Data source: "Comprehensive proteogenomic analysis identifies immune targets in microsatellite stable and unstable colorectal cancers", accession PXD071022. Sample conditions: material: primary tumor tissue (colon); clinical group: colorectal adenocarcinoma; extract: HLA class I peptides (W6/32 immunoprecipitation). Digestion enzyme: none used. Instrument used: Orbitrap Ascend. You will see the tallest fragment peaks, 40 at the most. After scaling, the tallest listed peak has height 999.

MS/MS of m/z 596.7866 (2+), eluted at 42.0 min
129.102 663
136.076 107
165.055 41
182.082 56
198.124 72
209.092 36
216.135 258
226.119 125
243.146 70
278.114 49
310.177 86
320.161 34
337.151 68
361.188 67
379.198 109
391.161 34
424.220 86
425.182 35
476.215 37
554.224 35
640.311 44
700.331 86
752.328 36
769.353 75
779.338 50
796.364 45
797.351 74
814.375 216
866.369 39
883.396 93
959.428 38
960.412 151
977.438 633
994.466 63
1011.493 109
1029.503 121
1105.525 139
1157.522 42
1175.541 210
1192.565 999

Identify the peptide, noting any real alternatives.
SKYNFENKY
Confidence: very high

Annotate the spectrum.
imm Y: 136.076
y1: 182.082
b2-H2O: 198.124
b2: 216.135
internal NK: 243.146
internal YN: 278.114
y2: 310.177
b3-H2O: 361.188
b3: 379.198
internal NFE: 391.161
y3: 424.220
internal YNF: 425.182
b4-NH3: 476.215
internal YNFE: 554.224
b5: 640.311
y5: 700.331
b6-NH3: 752.328
b6: 769.353
y6-H2O: 796.364
y6-NH3: 797.351
y6: 814.375
b7-NH3: 866.369
b7: 883.396
y7-H2O: 959.428
y7-NH3: 960.412
y7: 977.438
b8-NH3: 994.466
b8: 1011.493
y8: 1105.525
parent: 1192.565